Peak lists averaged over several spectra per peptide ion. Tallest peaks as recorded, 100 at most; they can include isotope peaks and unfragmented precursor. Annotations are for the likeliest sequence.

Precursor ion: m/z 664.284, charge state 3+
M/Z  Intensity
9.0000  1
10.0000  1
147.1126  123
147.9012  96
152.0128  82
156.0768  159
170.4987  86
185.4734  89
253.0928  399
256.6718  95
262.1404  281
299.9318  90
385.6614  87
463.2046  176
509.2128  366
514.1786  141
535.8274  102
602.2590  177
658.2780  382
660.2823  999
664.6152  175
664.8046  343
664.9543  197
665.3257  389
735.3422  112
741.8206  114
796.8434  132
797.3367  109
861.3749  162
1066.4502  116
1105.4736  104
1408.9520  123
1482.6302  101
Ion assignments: 147.1126 y1, 262.1404 y2, 660.2823 y6, 463.2046 y8^2, 1482.6302 y13, 741.8206 y13^2, 253.0928 b2, 509.2128 b4, 1066.4502 b9, 602.2590 b10^2, 796.8434 y14-H2O^2, 861.3749 y15-NH3^2, 658.2780 precursor-H2O^3, 514.1786 internal PGN[Deamidated]ED, 797.3367 y14-H2O^2 13C
Likeliest peptide: HN[Deamidated]QQPTETEHQPGN[Deamidated]EDK (0.90)
Mods: deamidation on N2 and deamidation on N14 | Elemental formula: C80H119N25O35 | Monoisotopic mass: 1989.8300 Da | Bond coverage: 7 of 16 | From protein: Hydrogenase-1 small chain (hyaA, P69739)

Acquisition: Taxon: Escherichia coli. MS2 fragmentation method: HCD.